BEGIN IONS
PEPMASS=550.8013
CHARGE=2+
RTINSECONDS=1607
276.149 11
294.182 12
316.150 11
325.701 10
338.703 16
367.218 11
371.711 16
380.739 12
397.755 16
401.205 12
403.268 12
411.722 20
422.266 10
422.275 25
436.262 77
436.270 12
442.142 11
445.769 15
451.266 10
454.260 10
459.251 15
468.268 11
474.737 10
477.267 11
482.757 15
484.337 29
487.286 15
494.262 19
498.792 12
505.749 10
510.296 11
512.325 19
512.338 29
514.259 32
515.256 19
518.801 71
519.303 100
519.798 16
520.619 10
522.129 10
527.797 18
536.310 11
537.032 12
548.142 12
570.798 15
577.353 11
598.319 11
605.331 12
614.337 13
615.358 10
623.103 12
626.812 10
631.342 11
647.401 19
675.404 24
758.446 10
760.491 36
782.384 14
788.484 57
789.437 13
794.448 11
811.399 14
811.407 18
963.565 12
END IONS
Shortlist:
1. RGGKLYLM[Oxidation]F [90%]
Calculated monoisotopic mass: 1099.5848 Da
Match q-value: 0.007
Protein's organism: Mus musculus
Precursor neutral mass: 1099.588 Da
Order not fixed by the main ion series: R1-L5
Explained peaks: 512.325: b5, 675.404: b6, 788.484: b7, 468.268: b8 2+, 459.251: b8-H2O 2+, 484.337: a5, 647.401: a6, 518.801: parent-CH4SO 2+

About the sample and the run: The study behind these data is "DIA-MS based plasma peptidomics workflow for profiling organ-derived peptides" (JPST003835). The sample analysed here came from Mus musculus. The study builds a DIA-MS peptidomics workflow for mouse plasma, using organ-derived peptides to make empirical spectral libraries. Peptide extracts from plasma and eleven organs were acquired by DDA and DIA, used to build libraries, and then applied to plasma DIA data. Recorded for this sample: material: liver; extract: endogenous peptide extract. Enzyme: none (no digestion step). For these measurements the instrument was timsTOF HT.